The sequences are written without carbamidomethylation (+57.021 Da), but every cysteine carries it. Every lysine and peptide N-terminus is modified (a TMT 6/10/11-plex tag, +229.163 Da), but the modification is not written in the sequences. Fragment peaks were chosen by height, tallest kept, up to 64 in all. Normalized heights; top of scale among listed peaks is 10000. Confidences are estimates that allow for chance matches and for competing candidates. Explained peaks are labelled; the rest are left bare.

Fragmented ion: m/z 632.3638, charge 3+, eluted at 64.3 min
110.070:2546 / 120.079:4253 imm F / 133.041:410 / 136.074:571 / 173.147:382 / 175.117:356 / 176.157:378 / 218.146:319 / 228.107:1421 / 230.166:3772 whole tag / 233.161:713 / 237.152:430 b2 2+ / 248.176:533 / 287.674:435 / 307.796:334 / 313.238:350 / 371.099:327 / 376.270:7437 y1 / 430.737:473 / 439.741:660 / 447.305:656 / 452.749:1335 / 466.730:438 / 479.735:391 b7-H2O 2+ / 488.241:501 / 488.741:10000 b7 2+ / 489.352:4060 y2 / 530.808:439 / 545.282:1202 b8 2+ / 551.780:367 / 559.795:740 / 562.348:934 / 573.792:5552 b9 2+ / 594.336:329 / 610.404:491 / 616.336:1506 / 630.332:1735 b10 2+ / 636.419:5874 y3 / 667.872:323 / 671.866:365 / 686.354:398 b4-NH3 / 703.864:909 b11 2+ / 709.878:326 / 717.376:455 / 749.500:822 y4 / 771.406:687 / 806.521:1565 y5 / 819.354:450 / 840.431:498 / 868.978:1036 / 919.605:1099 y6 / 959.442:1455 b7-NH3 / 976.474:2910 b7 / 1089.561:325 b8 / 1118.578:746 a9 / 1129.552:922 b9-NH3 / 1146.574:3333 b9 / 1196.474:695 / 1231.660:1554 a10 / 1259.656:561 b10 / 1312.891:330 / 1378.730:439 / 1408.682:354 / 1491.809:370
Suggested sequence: SRETGTDLGIFIK
Probability correct: 99%
Could also be: nothing close
Modified residues: only the fixed ones; Chemical formula: C79[13C]8H145N19[15N]2O25; Cleavages seen: 7 of 12; From protein: Partitioning defective 3 homolog B (Pard3b, Q9CSB4); Species: Mus musculus; Neutral mass: 1894.070 Da; Order taken from the database: S1-R2, E3-D7

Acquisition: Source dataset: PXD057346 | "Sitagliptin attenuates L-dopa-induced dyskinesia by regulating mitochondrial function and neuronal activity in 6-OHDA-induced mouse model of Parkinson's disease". The sample was sourced from Mus musculus. The proteins were cleaved with trypsin. Fragmentation was carried out by HCD, with Orbitrap Exploris 240 as the instrument.